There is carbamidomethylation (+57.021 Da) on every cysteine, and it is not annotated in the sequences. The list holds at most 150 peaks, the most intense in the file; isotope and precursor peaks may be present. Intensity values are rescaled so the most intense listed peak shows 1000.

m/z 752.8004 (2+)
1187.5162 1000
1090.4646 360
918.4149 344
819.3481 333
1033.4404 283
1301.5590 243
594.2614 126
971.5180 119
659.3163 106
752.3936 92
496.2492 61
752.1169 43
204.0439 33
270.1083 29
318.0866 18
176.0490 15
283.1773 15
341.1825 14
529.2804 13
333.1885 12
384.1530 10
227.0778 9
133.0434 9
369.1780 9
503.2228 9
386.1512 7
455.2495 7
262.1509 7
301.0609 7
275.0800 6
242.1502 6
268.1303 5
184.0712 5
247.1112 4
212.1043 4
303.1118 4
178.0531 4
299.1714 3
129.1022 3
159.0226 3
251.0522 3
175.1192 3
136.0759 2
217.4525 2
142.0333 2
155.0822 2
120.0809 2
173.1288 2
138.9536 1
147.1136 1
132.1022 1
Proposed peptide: none found
Precursor neutral mass: 1503.586 Da

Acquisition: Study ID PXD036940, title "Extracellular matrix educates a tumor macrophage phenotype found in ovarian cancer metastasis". Organism: Homo sapiens. The sample: clinical group: ovarian cancer metastasis; extract: ECM enrichment, urea solubilization, trypsin digest. Protein cleavage by trypsin. The mass spectrometer used for acquisition was Q Exactive.